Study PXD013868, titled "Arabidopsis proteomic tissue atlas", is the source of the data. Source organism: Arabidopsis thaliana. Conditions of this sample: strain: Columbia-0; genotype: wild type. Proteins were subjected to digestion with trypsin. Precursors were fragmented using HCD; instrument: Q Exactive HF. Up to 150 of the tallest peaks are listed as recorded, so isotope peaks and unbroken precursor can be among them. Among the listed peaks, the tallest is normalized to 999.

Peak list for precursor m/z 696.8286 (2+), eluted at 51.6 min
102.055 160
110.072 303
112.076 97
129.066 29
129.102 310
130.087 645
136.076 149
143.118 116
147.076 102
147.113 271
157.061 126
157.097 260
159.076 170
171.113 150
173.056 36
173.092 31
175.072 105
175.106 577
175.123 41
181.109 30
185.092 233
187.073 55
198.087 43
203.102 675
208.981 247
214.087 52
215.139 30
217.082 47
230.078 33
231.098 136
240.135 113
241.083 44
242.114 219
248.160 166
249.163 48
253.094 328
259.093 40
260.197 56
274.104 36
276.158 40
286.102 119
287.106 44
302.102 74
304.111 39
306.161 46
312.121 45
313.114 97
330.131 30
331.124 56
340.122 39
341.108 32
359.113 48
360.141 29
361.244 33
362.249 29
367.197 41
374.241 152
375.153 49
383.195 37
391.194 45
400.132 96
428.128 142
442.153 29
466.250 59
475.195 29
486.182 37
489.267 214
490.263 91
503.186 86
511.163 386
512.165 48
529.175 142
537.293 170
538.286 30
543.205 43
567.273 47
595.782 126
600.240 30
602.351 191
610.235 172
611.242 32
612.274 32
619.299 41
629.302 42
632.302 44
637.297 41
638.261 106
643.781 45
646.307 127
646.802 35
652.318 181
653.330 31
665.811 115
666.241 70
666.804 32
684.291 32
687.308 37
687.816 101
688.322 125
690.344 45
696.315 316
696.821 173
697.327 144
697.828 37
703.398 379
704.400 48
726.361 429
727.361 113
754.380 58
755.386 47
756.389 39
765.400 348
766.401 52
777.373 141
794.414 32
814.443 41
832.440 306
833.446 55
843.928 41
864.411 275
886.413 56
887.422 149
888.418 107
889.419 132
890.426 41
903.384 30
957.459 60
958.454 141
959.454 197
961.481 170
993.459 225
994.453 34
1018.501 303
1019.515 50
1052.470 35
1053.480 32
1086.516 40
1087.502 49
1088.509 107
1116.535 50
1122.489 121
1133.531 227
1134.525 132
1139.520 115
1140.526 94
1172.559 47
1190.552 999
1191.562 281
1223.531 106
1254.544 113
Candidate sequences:
  TTGN[Deamidated]GEETLDNLK (confidence 99%)
Mass error: +0.7 ppm | Intensity explained: 43% | Backbone bonds with an ion: 12 of 12 | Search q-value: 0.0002 | Observed mass: 1391.643 Da
Peak labels: y11 1190.55, b2 203.10, y1-NH3 130.09, a2 175.11, y6 703.40, y1-H2O 129.10, y7 832.44, y9 1018.50, y11 isotope 1191.56, y1 147.11, b2-H2O 185.09, y10 1133.53, b3-H2O 242.11, y4 489.27, y5 602.35, int TG 159.08, y8 961.48, imm E 102.06, y3 374.24, int ET 231.10, y10 isotope 1134.53, y12++ 646.31, y11++ 595.78, parent-NH3++ 688.32, int TGN[Deamidated]G 331.12, y2 260.20, int GE 187.07, y7 isotope 833.45, b4 375.15, y6 isotope 704.40, y10++ 567.27, int EE-H2O 241.08, b6-H2O 543.21, y12-H2O++ 637.30, int EE 259.09, int GN[Deamidated] 173.06, int TGN[Deamidated] 274.10, int DN 230.08, int TL 215.14, int EET 360.14